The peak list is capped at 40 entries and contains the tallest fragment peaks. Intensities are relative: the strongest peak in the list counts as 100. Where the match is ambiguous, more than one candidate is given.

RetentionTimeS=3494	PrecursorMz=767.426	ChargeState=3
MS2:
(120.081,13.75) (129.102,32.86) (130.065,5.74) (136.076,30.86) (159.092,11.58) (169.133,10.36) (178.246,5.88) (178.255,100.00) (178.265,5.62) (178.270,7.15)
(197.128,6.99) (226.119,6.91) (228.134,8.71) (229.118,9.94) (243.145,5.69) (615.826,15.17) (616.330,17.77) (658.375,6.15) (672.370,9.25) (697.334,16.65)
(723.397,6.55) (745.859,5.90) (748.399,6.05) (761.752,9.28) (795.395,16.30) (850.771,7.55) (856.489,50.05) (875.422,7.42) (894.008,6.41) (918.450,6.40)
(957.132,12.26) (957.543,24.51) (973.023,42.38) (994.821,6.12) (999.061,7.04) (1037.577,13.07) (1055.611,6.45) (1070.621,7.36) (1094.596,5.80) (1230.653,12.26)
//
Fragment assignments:
* 856.49 = y8
* 957.54 = y9
* 1070.62 = y10
* 973.02 = y17²⁺
* 228.13 = b2
* 1230.65 = b10
* 615.83 = b10²⁺
* 672.37 = b11²⁺
* 999.06 = b17²⁺
* 1055.61 = b18²⁺
* 761.75 = precursor-NH3³⁺
* 136.08 = immonium Y
* 616.33 = b10²⁺ M+1
Ranking:
- INKPERSYLEITPSRVILDG: 90%
PTMs: none
Chemical formula: C102H170N28O32
Calculated monoisotopic mass: 2299.2536 Da
Explained intensity: 41%
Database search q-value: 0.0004
Protein match: Inter-alpha-trypsin inhibitor heavy chain H5 (ITIH5, Q86UX2)
Protein's organism: Homo sapiens
Precursor neutral mass: 2299.256 Da
Order taken from the database: I1-N2, P4-E10, P13-I17, D19-G20

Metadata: The specimen is from Homo sapiens. Recorded for this sample: material: brain tumor tissue; clinical group: medulloblastoma; extract: HLA class II immunoprecipitation (Tü39 and L243). Protease treatment was omitted before the peptides were measured. MS instrument: Orbitrap Fusion Lumos | fragmentation: HCD.